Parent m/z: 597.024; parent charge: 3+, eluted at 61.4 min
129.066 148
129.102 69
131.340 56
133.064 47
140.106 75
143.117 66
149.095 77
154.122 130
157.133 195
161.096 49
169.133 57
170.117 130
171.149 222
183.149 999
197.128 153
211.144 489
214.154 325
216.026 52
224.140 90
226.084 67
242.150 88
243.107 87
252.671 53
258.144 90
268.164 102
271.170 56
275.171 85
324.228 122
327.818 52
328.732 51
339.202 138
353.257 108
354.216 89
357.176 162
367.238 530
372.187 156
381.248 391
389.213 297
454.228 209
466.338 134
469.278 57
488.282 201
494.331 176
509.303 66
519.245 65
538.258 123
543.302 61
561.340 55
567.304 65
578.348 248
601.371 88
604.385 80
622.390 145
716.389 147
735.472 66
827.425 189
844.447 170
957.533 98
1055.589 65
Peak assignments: 275.171 y(2) +QK, 389.213 y(3) +N, 488.282 y(4) +V, 601.371 y(5) +L, 716.389 y(6) +D, 844.447 y(7) +Q, 957.533 y(8) +I, 242.150 b(2) +QI, 339.202 b(3) +P, 622.390 b(6) +IIG, 735.472 b(7) +I, 129.102 y(1)-H2O, 258.144 y(2)-NH3, 372.187 y(3)-NH3, 827.425 y(7)-NH3, 224.140 b(2)-H2O, 604.385 b(6)-H2O, 214.154 a(2), 268.164 internal GIP, 324.228 internal IPI, 357.176 internal IQD, 381.248 internal PIIG, 454.228 internal PIQD, 494.331 internal PIIGI
Suggested sequence: QIPIIGIPIQDLVNQK
Match confidence: near certain, 99%
Molecular formula: C82H141N21O23 | Calculated monoisotopic mass: 1788.0509 Da | Explained intensity: 43% | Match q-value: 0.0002 | Protein match: Hydrophobin (AFUB_057130, B0Y4B1) | Protein positions: 111-126 | Neutral mass: 1788.050 Da | Order not fixed by the main ion series: Q1-I2, I4-G6, Q15-K16

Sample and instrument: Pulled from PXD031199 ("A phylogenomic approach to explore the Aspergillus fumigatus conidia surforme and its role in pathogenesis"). Recorded for this sample: material: conidial surface peptides (trypsin shaving); medium: potato dextrose agar. Peptides were generated by digestion with trypsin. The peptides were measured on Q Exactive HF.